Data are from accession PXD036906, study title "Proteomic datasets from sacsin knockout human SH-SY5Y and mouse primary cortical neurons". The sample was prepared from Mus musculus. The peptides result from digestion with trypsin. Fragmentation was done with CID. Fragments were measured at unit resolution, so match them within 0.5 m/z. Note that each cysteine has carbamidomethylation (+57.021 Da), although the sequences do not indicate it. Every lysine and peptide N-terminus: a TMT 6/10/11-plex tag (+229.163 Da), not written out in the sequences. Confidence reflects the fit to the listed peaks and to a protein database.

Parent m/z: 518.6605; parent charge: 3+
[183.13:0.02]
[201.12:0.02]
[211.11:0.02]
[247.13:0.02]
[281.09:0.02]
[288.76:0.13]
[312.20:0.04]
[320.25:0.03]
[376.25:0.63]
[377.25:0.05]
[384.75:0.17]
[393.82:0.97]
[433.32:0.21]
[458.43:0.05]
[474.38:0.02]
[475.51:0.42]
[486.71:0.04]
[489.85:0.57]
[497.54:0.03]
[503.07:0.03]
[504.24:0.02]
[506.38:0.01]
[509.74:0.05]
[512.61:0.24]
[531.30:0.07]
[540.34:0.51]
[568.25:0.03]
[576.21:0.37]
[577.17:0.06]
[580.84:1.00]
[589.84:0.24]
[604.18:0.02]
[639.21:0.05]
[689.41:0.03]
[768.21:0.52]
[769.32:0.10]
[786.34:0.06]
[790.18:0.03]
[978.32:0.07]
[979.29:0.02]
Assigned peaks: y1 +K (376.25), y2 +V (475.51), y3 +T (576.21), y3 2+ (288.76), y4 +I (689.41), y5 +P (786.34), y5 2+ (393.82), b4 (568.25), b5 +A (639.21), b5 2+ (320.25), b6 +E (768.21), b7 2+ +P (433.32), b8 +I (978.32), b8 2+ (489.85), b9 2+ +T (540.34), b10 2+ +V (589.84), b9-H2O 2+ (531.30), b10-H2O 2+ (580.84), b6 2+ or y5-H2O 2+ (384.75), prec-H2O 3+ (512.61), y1 iso1 (377.25), y3 iso1 (577.17), b6 iso1 (769.32), b8 iso1 (979.29)
Proposed peptides:
1) PLGAAEPITVK - 0.99
Modified residues: only the fixed ones
Chemical formula: C66[13C]8H126N14[15N]2O19
Monoisotopic mass: 1552.9594 Da
Precursor error: +0.2 ppm
Explained intensity: 94%
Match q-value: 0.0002
From protein: ELAV-like protein 3 (Elavl3, Q60900)
Protein positions: 191-201
Observed mass: 1552.960 Da
Order not shown by the fragments: P1-A4